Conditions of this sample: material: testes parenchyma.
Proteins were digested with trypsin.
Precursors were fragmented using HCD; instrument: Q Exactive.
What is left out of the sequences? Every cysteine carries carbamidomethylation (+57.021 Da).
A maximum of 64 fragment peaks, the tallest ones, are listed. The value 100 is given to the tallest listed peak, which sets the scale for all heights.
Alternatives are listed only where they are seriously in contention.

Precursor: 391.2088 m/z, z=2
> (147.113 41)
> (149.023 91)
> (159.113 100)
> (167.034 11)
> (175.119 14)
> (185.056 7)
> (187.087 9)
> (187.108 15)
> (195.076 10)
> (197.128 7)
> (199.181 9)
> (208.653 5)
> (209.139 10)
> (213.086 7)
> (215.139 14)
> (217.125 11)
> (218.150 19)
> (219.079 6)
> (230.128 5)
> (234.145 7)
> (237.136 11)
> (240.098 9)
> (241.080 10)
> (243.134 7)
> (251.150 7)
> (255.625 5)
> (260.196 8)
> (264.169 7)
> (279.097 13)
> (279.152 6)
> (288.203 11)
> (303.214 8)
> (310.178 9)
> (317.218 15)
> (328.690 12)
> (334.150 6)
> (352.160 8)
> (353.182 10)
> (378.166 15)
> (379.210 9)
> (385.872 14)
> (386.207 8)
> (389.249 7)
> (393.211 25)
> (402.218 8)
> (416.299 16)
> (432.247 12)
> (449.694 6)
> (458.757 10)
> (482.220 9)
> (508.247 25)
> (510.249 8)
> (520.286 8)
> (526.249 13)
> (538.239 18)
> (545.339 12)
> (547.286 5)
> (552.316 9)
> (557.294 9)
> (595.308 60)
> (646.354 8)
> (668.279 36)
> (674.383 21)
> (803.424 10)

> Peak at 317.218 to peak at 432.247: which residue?
Gap of 115.029 observed, consistent with residue mass 115.027 for aspartate (D).

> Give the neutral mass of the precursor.
Computed: 780.403 Da. Method: (m/z − 1.00728) × 2.

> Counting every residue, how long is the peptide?
7 amino acid residues.

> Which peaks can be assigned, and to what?
y(1)+ +K 147.113, y(2)+ +A 218.150, y(3)+ +V 317.218, y(4)+ +D 432.247, y(5)+ +Y 595.308, b(2)+ +SV 187.108, a(2)+ 159.113, internal VYD 378.166

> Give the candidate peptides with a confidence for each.
SVYDVAK
Confidence in the match: secure, 98%
Apparently also in the isolation window: QELEEEIRK, charge 3, m/z 391.88; its peaks: y(2)+ 303.214, y(3)+ 416.299, y(4)+ 545.339, y(5)+ 674.383, y(6)+ 803.424